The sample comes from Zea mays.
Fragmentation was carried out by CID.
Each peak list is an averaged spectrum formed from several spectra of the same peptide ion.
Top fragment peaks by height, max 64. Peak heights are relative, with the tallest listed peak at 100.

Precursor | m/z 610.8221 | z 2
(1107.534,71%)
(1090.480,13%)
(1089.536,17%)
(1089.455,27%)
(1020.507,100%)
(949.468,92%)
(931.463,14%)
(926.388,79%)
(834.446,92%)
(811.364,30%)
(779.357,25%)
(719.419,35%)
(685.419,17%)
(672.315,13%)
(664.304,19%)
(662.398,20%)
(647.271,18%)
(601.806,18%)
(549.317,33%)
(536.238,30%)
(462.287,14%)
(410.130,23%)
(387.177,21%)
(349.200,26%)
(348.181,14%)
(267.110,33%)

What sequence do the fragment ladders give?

The precursor is at m/z 610.8221, its charge is 2+, and its neutral mass is 1219.630 Da.

y-ion series, C-terminus onward, starting at 19.018 (water plus a proton):
y? 349.200: +330.182 = a gap that this step does not resolve
y? 462.287: +113.087 = L/I
y? 549.317: +87.030 = S
y? 662.398: +113.081 = L/I
y? 719.419: +57.021 = G
y? 834.446: +115.027 = tentatively D
y? 949.468: +115.022 = D
y? 1020.507: +71.039 = A
y? 1107.534: +87.027 = S
Whole peptide (MH+) minus the last y ion: 113.10 = L/I

b ladder as read from the N-terminus, with a proton (1.007) as the base:
b? 387.177: +386.170 = a gap that this step does not resolve
b? 672.315: +285.138 = a gap (could be E + R, or V + W, in either order)

Together the steps give LSAD[gap 115.027]GLSL[gap 330.182], with each open stretch written as its mass. L = Leu or Ile.

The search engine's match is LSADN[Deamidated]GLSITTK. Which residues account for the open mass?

115.027 = N[Deamidated] (calculated 115.027)
330.182 = TTK (calculated 330.190)
Peptide mass: 1219.630 Da (calculated).

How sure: secure, 99%
Fragment matches: 1020.507 y10 | 949.468 y9 | 834.446 y8 | 1107.534 y11 | 719.419 y7 | 549.317 y5 | 349.200 y3 | 387.177 b4 | 662.398 y6 | 601.806 precursor-H2O 2+ | 1089.536 y11-H2O | 931.463 y9-H2O | 462.287 y4 | 672.315 b7